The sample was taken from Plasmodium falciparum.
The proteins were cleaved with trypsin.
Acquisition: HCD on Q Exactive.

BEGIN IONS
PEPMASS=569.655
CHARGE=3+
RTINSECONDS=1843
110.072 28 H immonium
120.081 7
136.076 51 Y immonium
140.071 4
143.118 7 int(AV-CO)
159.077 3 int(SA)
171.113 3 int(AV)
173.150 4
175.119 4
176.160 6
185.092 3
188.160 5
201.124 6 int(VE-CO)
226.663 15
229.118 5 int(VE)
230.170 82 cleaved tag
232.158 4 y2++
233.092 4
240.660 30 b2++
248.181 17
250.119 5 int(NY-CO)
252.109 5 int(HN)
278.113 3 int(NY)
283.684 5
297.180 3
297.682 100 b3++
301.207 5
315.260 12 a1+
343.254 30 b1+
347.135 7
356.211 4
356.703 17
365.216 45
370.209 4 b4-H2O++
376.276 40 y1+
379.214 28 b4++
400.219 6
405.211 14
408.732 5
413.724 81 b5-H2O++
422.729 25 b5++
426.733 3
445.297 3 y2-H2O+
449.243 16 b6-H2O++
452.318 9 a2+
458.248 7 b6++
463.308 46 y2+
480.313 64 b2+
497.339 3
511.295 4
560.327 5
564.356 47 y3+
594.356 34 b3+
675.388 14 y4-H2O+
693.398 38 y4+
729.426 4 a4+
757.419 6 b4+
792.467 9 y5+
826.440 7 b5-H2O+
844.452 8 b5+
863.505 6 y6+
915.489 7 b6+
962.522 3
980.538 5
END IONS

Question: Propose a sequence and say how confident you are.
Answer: [TMT6plex]-IHNYSAVETSK[TMT6plex] - 0.99

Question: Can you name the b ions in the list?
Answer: b1, b2, b3, b4, b5 and b6.

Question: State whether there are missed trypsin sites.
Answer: Zero.

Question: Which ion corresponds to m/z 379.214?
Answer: The signal at m/z 379.214 is annotated b4++: the first 4 residues (IHNY), charge 2+.